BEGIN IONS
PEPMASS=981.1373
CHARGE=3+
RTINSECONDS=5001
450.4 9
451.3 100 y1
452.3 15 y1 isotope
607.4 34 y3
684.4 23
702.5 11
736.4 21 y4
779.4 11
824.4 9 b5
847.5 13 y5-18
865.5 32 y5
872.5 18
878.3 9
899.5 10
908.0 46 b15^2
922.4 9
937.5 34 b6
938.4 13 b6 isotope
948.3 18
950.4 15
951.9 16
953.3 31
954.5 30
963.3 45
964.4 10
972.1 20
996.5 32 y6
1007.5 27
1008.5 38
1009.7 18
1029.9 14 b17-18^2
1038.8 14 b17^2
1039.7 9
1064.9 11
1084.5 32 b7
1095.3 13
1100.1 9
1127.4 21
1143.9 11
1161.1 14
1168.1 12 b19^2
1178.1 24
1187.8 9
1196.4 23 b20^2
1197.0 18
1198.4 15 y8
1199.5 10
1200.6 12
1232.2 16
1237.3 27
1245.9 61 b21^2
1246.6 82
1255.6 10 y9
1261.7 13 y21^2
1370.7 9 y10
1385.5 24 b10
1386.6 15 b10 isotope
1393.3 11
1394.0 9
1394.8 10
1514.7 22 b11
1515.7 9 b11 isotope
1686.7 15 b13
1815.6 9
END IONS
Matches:
- [+304.2071]-N[+0.9840]SESTLFDSVEGDGAMMEEGVK[+304.2071] 0.90
Precursor mass error: +1.2 ppm | Intensity explained: 48% | Cleavages seen: 16 of 21 | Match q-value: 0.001 | Protein match: Transcription termination factor 1 (TTF1, Q15361) | Protein positions: 413-434 | Organism: Homo sapiens | Measured neutral mass: 2940.390 Da | Stretches of unproven order: S2-T5, D8-V10

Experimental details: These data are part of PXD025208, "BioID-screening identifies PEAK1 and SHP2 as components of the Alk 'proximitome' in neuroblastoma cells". The sample was obtained from Homo sapiens. Experimental condition: strain: neuroblastoma cell line expressing inducible ALK-BirA*; material: cells; extract: streptavidin pull-down of biotinylated proteins. Protein digestion was performed with trypsin. The instrument was Orbitrap Fusion Lumos, and the fragmentation method was CID. Fragment tolerance: 0.5 m/z.